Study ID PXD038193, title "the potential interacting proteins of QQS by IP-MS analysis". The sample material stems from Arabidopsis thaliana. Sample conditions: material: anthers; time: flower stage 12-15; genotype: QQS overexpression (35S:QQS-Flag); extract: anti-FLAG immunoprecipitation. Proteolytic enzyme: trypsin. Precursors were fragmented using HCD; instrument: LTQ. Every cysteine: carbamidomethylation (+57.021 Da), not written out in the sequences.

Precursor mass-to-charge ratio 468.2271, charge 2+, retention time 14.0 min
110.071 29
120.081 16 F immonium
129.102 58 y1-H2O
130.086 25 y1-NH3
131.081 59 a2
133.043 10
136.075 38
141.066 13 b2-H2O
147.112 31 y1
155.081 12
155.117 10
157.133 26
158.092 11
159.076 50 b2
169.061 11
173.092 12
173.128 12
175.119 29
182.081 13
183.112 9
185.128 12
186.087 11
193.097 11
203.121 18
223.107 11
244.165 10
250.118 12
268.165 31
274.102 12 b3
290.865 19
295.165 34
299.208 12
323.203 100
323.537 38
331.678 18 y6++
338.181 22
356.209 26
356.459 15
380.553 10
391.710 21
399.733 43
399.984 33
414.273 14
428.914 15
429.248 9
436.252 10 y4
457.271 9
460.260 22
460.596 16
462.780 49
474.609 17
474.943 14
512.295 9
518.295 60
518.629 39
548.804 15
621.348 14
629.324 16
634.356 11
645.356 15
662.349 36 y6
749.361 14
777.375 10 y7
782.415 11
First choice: SADPEAFAK [0.95]
Molecular formula: C41H62N10O15; Precursor error: +0.0 ppm; Intensity explained: 24%; Bond coverage: 4 of 8; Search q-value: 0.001; Protein: Chlorophyll a-b binding protein 3, chloroplastic (LHCB3, Q9S7M0); Measured neutral mass: 934.440 Da; Specificity: one end was not made by the enzyme